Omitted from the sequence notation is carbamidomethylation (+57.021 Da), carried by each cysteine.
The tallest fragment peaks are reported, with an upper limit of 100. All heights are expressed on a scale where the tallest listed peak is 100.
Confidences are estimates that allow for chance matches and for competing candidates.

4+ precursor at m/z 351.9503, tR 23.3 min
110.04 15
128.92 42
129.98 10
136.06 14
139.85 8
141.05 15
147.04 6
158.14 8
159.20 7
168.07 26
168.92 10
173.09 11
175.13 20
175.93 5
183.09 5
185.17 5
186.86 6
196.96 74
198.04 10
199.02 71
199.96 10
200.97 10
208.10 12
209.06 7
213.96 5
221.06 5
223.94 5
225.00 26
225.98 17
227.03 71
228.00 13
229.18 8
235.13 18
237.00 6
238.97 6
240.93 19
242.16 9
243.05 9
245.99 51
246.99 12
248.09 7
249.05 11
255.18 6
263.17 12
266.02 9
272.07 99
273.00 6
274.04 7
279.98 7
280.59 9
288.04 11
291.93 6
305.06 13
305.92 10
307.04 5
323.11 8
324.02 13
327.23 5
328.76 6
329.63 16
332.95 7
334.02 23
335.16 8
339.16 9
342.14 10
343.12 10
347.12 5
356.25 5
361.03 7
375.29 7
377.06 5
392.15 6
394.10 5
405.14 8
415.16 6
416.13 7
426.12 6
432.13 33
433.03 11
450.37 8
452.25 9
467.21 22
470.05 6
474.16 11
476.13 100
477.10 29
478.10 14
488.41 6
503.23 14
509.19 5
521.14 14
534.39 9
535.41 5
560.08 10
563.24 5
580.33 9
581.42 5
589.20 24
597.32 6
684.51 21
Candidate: [Gln->pyro-Glu]-QLNKLQHKGEAR
Confidence: almost certain, 99%
Molecular formula: C60H101N21O18; Monoisotopic mass: 1403.7633 Da; Precursor error: +6.2 ppm; Matched intensity: 19%; Backbone bonds with an ion: 6 of 11; From protein: Ribosome-associated factor Y (yfiA, P0AD51); Residues: 84-95; Order taken from the database: Q1-L2, L5-K8, G9-E10
Marked peaks:
| m/z | ion |
|---|---|
| 110.04 | immonium H |
| 175.13 | y(1) |
| 196.96 | a(2) |
| 225.00 | b(2) |
| 245.99 | y(2) |
| 339.16 | b(3) |
| 432.13 | y(4) |
| 433.03 | y(4) iso1 |
| 467.21 | b(4) |
| 563.24 | b(5)-NH3 |
| 580.33 | b(5) or b(10)^2 |

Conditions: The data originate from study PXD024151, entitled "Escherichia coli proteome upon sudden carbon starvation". The sample comes from Escherichia coli. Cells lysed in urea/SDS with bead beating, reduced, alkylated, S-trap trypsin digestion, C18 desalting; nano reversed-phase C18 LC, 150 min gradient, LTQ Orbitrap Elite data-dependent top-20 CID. Sample conditions: material: cells. Cleavage enzyme: trypsin. For these measurements the instrument was LTQ Orbitrap Elite and fragmentation was done by CID. Fragment masses are of low resolution, good to about 0.5 m/z.